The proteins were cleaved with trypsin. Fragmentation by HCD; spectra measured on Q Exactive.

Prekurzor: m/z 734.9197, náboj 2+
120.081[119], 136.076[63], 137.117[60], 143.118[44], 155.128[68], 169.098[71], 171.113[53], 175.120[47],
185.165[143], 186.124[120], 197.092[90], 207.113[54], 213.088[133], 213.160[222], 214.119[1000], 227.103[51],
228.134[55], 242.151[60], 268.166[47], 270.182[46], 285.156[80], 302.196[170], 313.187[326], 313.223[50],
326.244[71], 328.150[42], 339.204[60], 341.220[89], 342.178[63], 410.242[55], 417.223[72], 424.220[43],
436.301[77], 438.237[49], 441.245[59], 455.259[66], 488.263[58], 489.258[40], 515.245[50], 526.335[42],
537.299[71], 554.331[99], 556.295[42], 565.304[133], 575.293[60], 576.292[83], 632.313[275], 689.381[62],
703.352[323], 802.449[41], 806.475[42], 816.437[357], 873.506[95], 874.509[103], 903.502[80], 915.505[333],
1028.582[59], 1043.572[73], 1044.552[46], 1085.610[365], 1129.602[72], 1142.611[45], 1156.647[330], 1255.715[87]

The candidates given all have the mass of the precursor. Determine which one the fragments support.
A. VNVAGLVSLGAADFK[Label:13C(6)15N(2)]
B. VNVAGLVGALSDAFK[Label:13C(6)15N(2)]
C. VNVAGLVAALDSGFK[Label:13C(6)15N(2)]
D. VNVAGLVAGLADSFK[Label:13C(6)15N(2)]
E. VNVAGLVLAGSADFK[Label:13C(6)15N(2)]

Choose E, VNVAGLVLAGSADFK[Label:13C(6)15N(2)]. A count of matched b and y ions gives 14 for A, 14 for B, 12 for C, 13 for D and 17 for E.

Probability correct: 99%
Peaks accounted for:
120.081 → F immonium
137.117 → y1-H2O
143.118 → int. VA-CO
155.128 → y1
171.113 → int. VA
185.165 → int. LV-CO
186.124 → a2
197.092 → b2-NH3
213.160 → int. LV
214.119 → b2
228.134 → int. VAG
242.151 → int. AGL
270.182 → int. GLV
285.156 → int. NVA
302.196 → y2
313.187 → b3
326.244 → int. LVL
341.220 → int. VAGL
342.178 → int. NVAG
417.223 → y3
424.220 → b5-NH3
441.245 → b5
488.263 → y4
526.335 → a6
537.299 → b6-NH3
554.331 → b6
575.293 → y5
632.313 → y6
703.352 → y7
816.437 → y8
915.505 → y9
1028.582 → y10
1085.610 → y11
1156.647 → y12
1255.715 → y13